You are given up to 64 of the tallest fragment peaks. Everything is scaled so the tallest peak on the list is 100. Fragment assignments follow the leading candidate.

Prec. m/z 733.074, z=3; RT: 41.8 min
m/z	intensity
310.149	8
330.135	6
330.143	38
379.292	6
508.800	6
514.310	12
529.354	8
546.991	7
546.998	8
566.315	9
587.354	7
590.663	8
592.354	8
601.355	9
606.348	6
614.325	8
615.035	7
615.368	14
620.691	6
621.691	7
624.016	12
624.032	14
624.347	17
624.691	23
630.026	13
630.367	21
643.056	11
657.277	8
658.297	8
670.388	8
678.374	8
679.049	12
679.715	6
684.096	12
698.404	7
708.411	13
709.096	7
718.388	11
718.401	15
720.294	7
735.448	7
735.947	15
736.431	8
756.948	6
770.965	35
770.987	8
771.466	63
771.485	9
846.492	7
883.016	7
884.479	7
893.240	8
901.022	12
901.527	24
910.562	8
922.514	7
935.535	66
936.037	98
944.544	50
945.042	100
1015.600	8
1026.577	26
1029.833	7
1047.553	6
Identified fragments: y6 at 657.28 | b10 at 1015.60 | b15^2+ at 735.45 | b16^2+ at 770.97 | b18^2+ at 901.02 | b19^2+ at 944.54 | y15-H2O^2+ at 718.39 | y20-NH3^2+ at 1026.58 | b6-NH3 at 614.33 | b14-NH3^2+ at 670.39 | b19-H2O^2+ at 935.54 | b19-NH3^2+ at 936.04 | b16^2+ isotope at 771.47 | b18^2+ isotope at 901.53 | b19^2+ isotope at 945.04
Top hit: AGNIFKITGLGVKGIAPYSYAG (low, 60%)
Observed mass: 2196.200 Da

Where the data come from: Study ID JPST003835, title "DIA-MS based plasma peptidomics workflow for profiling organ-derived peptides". Sample organism: Mus musculus. Experimental condition: material: liver; extract: endogenous peptide extract. No protease was used to prepare these peptides. Measurements were performed with timsTOF HT as the instrument.